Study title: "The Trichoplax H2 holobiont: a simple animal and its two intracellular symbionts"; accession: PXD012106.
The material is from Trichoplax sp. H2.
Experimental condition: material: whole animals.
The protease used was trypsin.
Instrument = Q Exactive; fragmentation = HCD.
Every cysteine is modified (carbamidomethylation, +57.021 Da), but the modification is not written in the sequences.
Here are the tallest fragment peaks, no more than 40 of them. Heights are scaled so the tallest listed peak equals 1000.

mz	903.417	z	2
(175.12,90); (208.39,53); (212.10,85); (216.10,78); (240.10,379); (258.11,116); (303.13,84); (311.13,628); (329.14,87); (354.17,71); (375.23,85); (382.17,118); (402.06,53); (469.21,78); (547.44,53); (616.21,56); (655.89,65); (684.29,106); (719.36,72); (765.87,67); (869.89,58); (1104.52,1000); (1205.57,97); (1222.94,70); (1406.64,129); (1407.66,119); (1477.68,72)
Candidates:
#1 EQAASNTPSSNQSETVR 99%
Mods: none; Calculated monoisotopic mass: 1804.8187 Da; Backbone bonds with an ion: 8 of 16; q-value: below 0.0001; Source protein: Peroxisomal membrane protein PEX14 (TRIADDRAFT_57725, B3S087); Residues: 30-46; Precursor neutral mass: 1804.819 Da; Order not fixed by the main ion series: E1-Q2, S5-N6, P8-N11, Q12-E14, T15-V16
Ions assigned:
175.12 → y(1)
375.23 → y(3)
719.36 → y(6)
1104.52 → y(10)
1205.57 → y(11)
1406.64 → y(13)
1477.68 → y(14)
258.11 → b(2)
329.14 → b(3)
765.87 → y(15)-18^2
240.10 → b(2)-18
311.13 → b(3)-18
382.17 → b(4)-18
469.21 → b(5)-18
684.29 → b(7)-18
216.10 → NT internal
303.13 → SNT internal